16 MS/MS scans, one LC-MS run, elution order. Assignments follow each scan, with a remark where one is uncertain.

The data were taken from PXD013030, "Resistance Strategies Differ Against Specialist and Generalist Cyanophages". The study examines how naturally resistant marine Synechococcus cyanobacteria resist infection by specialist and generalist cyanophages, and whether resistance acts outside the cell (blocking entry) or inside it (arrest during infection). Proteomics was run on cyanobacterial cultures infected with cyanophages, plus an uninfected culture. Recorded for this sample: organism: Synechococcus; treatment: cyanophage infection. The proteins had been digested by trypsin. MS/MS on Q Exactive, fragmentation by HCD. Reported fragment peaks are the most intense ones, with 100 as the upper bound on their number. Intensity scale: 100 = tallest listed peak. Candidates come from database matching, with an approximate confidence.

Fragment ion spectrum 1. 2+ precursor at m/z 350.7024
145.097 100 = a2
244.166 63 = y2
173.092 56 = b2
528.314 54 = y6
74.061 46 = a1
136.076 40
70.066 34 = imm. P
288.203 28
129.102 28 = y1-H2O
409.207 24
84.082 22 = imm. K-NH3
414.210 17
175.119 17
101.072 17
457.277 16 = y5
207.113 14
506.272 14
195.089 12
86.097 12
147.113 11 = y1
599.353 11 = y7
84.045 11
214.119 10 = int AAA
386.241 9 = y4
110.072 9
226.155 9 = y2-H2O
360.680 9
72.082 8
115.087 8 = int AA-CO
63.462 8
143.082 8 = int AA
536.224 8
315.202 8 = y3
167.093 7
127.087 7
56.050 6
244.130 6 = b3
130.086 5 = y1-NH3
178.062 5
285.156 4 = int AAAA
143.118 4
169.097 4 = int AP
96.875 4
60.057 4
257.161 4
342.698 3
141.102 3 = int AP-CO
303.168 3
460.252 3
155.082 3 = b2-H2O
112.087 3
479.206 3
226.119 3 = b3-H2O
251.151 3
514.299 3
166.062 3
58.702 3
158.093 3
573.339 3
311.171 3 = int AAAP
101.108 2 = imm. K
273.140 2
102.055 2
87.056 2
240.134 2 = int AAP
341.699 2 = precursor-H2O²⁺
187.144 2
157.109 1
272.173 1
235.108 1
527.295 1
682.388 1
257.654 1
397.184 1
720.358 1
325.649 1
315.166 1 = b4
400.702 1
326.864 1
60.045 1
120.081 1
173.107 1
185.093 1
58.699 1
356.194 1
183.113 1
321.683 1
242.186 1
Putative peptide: TAAAAAPK (prob. 99%)
Formula: C30H53N9O10 | Error: -1.8 ppm | Backbone bonds with an ion: 7 of 7 | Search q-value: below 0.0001

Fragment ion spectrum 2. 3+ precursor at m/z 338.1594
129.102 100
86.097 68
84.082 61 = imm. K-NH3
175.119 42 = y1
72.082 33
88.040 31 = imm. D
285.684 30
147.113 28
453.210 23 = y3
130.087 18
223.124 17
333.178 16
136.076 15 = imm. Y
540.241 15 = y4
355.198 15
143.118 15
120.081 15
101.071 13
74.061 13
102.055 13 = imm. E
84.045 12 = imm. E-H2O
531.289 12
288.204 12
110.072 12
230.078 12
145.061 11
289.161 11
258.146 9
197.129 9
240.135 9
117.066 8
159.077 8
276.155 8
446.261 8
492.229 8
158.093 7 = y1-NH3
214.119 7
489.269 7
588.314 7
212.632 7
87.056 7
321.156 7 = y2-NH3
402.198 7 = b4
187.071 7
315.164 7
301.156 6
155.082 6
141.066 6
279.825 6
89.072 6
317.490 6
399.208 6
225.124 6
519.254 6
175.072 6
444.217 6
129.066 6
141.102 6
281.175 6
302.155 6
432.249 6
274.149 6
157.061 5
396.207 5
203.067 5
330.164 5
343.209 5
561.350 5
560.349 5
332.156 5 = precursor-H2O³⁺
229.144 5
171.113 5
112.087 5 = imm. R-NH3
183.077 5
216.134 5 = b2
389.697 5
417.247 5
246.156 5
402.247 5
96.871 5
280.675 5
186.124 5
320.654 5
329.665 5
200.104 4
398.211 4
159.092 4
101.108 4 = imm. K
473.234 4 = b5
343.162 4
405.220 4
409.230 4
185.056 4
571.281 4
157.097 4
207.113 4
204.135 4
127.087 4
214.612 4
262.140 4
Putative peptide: SKEGASDYR (prob. 90%)
Formula: C41H65N13O17 | Error: -5.7 ppm | Backbone bonds with an ion: 5 of 8 | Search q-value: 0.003

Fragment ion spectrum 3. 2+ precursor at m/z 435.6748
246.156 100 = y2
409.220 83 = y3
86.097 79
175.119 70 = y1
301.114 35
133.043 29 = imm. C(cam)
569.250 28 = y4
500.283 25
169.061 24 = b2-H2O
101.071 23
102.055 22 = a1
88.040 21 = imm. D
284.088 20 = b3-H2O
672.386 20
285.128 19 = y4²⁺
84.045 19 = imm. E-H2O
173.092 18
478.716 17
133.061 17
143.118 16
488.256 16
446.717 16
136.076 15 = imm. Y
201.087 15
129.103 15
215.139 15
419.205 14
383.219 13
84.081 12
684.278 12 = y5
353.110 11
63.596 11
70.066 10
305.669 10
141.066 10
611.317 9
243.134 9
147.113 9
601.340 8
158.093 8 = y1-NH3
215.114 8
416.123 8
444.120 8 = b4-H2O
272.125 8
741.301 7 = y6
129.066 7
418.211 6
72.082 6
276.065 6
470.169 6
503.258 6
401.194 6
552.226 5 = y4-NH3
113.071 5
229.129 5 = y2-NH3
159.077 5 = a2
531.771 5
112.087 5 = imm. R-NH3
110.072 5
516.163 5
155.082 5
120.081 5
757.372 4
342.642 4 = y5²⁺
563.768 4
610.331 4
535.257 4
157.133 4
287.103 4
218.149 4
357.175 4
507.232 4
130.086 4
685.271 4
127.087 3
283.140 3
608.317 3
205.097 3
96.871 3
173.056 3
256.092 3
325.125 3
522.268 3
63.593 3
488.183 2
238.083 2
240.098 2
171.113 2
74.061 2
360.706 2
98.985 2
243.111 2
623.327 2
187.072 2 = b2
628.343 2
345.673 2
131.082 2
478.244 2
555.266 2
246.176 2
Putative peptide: EGDC(cam)YAR (prob. 99%)
Formula: C34H51N11O14S | Error: +1.5 ppm | Backbone bonds with an ion: 6 of 6 | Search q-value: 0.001

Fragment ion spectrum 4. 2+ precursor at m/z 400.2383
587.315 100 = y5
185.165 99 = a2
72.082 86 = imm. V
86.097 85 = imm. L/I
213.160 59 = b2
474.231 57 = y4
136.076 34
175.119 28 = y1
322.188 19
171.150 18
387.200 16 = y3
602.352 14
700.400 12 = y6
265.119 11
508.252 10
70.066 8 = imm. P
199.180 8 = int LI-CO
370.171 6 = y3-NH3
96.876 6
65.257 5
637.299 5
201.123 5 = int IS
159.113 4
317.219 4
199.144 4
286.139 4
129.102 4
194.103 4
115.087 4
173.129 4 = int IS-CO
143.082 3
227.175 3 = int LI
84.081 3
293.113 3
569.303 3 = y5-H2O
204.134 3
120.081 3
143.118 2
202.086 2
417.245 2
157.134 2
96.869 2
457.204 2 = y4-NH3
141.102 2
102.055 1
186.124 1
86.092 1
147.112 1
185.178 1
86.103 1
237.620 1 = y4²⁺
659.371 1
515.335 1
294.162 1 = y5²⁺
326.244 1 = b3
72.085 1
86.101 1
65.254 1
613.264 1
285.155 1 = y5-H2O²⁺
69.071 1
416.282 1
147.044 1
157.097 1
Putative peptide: VLISPDR (prob. 99%)
Formula: C35H62N10O11 | Error: +2.6 ppm | Backbone bonds with an ion: 5 of 6 | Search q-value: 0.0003

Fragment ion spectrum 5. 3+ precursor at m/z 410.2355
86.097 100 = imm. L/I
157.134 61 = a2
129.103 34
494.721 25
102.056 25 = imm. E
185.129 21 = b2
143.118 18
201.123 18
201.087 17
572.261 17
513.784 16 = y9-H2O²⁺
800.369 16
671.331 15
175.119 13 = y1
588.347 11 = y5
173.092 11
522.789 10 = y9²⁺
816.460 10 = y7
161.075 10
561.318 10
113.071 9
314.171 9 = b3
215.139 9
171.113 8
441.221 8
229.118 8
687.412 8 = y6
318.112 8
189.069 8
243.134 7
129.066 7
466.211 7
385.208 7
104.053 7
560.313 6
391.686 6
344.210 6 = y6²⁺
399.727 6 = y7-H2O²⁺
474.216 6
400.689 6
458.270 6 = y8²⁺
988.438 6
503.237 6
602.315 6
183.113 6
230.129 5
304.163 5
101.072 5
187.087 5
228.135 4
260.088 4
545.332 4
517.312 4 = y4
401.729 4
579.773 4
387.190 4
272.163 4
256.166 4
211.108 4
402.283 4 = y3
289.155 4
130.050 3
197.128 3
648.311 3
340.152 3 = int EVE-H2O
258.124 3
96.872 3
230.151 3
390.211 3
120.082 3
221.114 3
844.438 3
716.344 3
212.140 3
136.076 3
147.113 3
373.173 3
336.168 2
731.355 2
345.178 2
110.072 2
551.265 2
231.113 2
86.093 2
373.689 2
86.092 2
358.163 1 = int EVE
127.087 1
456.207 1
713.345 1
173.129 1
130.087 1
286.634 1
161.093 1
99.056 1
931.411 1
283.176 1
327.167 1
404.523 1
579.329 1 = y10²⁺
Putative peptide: ALEVEVADKVR (prob. 99%)
Formula: C53H93N15O18 | Error: +1.9 ppm | Backbone bonds with an ion: 9 of 10 | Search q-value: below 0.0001
Probable co-eluting peptide: AGLGMEVMHER (3+), giving b2 129.07, y2 304.16, y3 441.22, y4 572.26, y5 671.33, y6 800.37, y7 931.41, y8 988.44

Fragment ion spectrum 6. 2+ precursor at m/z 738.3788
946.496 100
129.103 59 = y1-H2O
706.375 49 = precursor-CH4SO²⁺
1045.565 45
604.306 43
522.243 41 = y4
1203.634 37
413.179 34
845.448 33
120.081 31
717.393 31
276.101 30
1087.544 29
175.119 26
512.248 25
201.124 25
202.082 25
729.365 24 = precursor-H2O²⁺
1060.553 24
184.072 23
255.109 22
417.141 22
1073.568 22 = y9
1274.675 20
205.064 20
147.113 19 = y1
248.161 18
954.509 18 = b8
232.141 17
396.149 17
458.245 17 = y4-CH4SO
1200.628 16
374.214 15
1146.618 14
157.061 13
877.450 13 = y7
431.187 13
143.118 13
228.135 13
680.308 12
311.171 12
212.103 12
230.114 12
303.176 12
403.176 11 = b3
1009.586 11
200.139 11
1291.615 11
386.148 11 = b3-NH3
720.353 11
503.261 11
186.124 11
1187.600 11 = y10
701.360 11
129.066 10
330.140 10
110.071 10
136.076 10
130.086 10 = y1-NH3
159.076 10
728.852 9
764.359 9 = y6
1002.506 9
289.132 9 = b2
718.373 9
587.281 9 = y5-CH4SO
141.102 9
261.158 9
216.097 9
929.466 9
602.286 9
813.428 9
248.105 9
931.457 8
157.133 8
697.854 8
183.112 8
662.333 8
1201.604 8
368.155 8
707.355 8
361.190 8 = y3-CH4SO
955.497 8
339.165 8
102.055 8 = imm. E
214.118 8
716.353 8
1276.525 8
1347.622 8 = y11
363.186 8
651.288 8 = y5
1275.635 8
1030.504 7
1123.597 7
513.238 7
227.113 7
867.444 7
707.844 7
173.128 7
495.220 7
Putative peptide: KC(cam)NPVLLEPM(ox)MK (prob. 50%); KC(cam)NPVLLEPMM(ox)K (prob. 35%)

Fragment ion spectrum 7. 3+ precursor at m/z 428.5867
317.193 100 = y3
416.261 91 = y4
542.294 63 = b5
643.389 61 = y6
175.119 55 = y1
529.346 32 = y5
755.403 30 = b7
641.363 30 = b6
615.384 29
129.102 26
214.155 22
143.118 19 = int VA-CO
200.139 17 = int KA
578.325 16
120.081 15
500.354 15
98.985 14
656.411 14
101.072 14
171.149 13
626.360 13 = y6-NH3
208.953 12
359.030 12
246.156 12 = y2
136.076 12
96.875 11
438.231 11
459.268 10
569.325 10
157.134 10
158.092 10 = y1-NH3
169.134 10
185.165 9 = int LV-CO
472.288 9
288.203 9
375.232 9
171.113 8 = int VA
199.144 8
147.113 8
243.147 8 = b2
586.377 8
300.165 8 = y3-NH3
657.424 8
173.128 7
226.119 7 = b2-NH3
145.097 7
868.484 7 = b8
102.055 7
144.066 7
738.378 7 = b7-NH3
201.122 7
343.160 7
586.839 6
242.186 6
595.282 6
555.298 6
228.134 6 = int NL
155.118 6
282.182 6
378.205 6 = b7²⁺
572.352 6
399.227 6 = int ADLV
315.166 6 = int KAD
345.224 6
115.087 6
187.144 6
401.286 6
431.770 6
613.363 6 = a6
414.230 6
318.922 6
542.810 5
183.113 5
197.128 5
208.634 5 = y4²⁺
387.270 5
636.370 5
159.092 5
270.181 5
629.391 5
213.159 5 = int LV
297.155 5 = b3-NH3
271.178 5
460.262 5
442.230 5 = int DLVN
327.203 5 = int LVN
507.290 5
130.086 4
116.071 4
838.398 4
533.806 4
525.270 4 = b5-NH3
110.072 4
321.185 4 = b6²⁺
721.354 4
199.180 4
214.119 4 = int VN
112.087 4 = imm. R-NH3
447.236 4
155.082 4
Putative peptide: NKADLVNLVAAR (prob. 98%)
Formula: C55H98N18O17 | Error: +2.0 ppm | Backbone bonds with an ion: 8 of 11 | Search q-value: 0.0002

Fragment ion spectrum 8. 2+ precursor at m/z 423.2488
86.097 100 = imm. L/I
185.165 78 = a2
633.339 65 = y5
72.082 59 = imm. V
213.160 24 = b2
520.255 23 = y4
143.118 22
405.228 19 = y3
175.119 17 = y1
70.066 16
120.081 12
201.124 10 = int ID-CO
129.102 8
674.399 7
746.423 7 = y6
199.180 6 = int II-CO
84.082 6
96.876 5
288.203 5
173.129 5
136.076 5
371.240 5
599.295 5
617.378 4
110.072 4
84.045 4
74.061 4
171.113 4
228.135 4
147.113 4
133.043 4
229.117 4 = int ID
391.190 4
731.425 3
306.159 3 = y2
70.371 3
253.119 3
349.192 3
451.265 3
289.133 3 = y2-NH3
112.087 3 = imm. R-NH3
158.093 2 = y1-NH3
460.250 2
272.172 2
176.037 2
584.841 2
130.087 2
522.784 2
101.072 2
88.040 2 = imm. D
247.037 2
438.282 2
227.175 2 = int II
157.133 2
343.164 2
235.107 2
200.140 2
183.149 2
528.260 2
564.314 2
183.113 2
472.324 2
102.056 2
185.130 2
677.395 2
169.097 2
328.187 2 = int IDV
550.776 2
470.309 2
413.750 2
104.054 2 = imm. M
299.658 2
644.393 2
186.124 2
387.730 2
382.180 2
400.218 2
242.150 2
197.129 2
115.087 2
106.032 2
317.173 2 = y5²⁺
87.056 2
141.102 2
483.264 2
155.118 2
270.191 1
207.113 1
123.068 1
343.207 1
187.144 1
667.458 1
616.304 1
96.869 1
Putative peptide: VIIDVMR (prob. 99%)
Formula: C37H68N10O10S | Error: -1.2 ppm | Backbone bonds with an ion: 6 of 6 | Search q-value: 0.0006

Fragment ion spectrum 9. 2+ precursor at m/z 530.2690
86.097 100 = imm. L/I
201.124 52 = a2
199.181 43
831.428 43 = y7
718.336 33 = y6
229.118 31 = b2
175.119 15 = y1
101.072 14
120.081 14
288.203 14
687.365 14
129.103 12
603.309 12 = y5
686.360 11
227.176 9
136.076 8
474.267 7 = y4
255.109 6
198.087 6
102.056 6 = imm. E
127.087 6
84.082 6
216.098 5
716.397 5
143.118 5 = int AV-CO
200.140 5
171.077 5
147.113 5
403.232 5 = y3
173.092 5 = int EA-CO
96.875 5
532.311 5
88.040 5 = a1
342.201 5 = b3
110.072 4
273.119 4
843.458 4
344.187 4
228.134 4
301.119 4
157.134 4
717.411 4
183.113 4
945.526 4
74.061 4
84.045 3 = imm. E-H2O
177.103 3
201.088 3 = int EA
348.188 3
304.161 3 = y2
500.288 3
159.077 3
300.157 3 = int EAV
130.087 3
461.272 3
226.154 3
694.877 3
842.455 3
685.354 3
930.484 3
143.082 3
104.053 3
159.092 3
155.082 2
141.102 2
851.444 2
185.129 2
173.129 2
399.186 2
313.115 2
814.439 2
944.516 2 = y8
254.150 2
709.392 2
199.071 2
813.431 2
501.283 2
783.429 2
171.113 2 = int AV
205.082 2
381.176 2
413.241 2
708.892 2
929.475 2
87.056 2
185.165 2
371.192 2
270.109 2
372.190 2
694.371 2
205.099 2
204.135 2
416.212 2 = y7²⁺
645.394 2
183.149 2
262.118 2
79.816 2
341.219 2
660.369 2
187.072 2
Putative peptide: DLLDEAVER (prob. 99%)
Formula: C44H74N12O18 | Error: -0.9 ppm | Backbone bonds with an ion: 8 of 8 | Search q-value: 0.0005
Probable co-eluting peptide: LIDALALGGSK (2+), giving y1 147.11, b2 227.18, y4 348.19, b4 413.24, y5 461.27, y6 532.31, y7 645.39

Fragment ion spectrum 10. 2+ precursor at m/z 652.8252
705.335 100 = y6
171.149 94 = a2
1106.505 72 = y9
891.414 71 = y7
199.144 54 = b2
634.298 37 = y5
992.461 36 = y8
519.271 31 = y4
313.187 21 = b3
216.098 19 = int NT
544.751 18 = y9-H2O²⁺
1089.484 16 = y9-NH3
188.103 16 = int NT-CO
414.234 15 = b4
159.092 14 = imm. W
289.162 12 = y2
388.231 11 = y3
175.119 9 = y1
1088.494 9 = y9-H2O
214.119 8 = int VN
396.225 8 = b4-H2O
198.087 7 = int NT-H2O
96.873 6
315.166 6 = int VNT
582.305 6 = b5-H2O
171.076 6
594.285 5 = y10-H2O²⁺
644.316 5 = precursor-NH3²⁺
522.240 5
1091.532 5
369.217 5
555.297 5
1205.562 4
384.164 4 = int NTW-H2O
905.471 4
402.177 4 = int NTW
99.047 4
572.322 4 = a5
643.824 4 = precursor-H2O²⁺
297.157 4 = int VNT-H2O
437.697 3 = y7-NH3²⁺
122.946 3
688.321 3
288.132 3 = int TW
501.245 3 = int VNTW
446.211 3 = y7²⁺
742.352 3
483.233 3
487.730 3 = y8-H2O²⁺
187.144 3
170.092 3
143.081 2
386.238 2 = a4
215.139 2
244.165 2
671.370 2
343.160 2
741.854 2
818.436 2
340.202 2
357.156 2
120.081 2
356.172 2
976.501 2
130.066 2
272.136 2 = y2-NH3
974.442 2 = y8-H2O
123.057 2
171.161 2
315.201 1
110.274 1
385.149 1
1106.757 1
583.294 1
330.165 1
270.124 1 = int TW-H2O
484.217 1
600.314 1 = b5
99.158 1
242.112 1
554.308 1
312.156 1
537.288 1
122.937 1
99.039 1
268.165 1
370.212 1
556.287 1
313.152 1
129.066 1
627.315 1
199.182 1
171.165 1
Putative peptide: VVNTWADMVNR (prob. 99%)
Formula: C56H89N17O17S | Error: +1.2 ppm | Backbone bonds with an ion: 9 of 10 | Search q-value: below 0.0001

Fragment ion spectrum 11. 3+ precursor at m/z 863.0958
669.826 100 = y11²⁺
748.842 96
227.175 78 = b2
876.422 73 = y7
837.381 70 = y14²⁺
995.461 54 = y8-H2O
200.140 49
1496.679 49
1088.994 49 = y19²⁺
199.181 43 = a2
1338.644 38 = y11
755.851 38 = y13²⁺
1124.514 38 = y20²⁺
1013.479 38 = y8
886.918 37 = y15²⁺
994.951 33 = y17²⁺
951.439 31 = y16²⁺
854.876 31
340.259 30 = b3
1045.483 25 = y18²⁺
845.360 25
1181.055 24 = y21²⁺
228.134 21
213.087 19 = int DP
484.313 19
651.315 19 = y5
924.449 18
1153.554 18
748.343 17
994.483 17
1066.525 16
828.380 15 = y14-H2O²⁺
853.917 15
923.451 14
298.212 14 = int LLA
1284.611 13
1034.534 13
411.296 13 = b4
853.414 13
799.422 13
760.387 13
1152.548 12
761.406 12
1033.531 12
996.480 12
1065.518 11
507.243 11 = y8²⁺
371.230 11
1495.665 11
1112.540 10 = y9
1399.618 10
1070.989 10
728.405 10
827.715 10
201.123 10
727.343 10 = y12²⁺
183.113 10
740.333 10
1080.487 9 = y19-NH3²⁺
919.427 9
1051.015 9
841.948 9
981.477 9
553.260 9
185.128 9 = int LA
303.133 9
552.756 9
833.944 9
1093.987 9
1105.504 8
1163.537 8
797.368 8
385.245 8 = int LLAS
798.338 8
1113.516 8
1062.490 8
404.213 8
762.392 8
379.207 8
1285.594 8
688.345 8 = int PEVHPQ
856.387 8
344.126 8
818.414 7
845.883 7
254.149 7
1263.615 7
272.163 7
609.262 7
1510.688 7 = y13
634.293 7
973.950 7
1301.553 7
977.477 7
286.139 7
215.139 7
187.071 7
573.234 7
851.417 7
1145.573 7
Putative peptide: LLLASTSEVYGDPEVHPQPESYR (prob. 99%)
Formula: C115H175N29O39 | Error: +2.1 ppm | Backbone bonds with an ion: 15 of 22 | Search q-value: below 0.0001

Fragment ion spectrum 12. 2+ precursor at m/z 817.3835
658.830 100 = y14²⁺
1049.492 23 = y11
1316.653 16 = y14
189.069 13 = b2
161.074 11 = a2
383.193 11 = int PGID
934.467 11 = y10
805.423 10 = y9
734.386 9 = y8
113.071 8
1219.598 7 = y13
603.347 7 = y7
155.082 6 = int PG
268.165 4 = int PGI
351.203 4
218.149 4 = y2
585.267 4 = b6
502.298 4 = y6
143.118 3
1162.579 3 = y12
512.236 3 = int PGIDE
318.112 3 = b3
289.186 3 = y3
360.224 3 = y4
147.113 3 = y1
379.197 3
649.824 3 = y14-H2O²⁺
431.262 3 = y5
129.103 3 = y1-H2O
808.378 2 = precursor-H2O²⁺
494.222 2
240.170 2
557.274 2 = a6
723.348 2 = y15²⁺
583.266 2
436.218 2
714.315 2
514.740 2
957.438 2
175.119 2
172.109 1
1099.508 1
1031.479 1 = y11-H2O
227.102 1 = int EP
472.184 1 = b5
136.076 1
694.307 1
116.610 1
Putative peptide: GMEPGIDEAMTAAAAAK (prob. 99%)
Formula: C67H112N18O25S2 | Error: +2.3 ppm | Backbone bonds with an ion: 15 of 16 | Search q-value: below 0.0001

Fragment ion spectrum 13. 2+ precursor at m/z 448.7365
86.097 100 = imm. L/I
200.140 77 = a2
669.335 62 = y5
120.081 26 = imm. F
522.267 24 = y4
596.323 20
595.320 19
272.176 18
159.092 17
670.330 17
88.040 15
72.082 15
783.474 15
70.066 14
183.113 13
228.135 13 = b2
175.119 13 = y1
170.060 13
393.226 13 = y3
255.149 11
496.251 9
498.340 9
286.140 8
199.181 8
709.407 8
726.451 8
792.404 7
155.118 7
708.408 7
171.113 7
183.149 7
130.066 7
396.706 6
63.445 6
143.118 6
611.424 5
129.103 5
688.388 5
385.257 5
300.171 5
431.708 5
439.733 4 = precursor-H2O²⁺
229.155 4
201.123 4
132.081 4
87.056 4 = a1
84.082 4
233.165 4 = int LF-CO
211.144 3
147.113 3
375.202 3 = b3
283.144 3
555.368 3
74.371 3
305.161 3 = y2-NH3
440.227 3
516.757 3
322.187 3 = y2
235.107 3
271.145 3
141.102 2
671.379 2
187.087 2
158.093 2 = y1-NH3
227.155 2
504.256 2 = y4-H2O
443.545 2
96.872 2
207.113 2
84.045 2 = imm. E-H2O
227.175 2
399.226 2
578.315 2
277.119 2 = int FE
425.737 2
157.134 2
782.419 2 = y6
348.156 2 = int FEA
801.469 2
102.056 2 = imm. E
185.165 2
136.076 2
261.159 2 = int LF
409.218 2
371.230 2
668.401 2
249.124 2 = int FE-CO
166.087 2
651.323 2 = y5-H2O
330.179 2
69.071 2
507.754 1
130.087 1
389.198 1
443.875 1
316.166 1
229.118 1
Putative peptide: NLFEAFR (prob. 99%)
Formula: C42H61N11O11 | Error: +3.6 ppm | Backbone bonds with an ion: 6 of 6 | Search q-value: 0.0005

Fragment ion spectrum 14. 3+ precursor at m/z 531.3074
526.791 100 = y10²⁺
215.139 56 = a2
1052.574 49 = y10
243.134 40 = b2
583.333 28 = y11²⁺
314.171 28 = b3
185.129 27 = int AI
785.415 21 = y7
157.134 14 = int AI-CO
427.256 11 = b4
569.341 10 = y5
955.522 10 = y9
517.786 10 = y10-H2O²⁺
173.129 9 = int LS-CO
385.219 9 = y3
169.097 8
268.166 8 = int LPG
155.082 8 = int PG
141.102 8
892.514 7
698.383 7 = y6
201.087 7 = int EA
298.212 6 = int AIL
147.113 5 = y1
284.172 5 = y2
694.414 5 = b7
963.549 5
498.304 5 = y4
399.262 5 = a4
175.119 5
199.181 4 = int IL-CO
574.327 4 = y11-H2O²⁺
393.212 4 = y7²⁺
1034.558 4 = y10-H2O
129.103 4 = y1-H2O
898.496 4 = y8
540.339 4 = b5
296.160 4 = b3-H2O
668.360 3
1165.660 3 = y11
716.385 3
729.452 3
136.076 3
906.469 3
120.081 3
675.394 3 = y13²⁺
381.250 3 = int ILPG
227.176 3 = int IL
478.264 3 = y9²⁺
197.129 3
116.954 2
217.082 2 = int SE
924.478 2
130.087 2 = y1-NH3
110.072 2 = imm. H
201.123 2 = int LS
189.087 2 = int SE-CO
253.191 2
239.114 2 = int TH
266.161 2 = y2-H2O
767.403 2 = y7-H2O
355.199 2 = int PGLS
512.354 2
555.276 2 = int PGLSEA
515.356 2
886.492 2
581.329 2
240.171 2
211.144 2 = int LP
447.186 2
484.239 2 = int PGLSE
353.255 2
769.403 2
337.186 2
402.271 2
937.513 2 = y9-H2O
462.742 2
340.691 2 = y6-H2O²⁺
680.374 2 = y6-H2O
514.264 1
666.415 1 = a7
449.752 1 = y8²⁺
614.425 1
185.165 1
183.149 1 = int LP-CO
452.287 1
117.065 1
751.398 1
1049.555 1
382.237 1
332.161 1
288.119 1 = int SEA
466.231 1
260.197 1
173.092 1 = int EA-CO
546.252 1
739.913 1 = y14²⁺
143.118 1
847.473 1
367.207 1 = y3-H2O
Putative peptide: LEAILPGLSEAITHK (prob. 99%)
Formula: C72H122N18O22 | Error: +1.4 ppm | Backbone bonds with an ion: 14 of 14 | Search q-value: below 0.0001

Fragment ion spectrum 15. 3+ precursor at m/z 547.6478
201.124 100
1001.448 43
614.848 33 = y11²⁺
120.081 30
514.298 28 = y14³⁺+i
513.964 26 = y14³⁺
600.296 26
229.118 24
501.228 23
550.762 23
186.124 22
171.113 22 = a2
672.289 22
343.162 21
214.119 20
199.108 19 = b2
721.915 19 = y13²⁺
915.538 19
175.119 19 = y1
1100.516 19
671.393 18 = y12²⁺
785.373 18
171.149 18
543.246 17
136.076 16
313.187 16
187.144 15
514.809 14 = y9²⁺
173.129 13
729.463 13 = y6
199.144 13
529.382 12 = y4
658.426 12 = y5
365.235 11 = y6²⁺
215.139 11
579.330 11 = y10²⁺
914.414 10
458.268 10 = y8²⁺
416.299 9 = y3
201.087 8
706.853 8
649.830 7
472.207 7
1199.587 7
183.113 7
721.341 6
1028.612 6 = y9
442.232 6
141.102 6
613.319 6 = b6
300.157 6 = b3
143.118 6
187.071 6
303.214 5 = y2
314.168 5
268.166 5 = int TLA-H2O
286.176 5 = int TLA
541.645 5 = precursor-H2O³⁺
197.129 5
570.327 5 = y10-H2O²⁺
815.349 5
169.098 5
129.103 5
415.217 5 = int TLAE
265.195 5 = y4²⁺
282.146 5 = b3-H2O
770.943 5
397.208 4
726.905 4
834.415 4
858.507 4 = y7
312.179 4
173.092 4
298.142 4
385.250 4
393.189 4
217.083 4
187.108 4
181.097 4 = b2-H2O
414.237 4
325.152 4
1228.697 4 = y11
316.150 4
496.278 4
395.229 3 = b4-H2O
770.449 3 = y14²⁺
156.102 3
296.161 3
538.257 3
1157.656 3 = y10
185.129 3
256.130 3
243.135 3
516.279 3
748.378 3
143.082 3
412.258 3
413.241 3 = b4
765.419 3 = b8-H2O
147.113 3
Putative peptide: TPTLAELGEAELLKR (prob. 99%)
Formula: C72H125N19O24 | Error: +4.3 ppm | Backbone bonds with an ion: 14 of 14 | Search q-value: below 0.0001
Probable co-eluting peptide: DLNVVVSELEAC(cam)HR (3+), giving b2 229.12, y2 312.18, b3 343.16, b4 442.23, y3 472.21, y4 543.25, y5 672.29, y6 785.37, y7 914.41, y8 1001.45, y9 1100.52, y10 1199.59

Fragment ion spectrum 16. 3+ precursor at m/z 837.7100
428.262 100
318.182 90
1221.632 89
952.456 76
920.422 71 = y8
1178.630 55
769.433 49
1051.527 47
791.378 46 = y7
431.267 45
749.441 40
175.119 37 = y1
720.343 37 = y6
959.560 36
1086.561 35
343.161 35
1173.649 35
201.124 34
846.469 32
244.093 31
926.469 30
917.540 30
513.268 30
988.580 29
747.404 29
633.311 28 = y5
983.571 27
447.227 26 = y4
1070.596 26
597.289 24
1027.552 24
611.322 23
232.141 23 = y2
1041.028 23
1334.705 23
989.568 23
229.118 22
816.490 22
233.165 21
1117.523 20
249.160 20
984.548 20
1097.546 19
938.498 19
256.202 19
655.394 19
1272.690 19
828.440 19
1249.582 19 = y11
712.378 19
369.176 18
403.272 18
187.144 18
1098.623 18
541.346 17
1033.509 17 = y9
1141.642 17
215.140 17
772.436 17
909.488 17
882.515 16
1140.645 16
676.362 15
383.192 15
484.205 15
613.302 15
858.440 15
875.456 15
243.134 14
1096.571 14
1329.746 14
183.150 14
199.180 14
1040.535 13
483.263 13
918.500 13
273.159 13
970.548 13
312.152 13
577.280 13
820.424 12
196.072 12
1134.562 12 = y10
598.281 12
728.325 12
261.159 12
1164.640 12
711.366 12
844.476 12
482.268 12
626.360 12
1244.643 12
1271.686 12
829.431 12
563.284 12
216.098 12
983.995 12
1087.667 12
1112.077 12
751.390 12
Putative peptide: YNSSEGGAFYSVDTIEASWNTGR (prob. 90%)
Formula: C109H155N29O40 | Error: +3.8 ppm | Backbone bonds with an ion: 10 of 22 | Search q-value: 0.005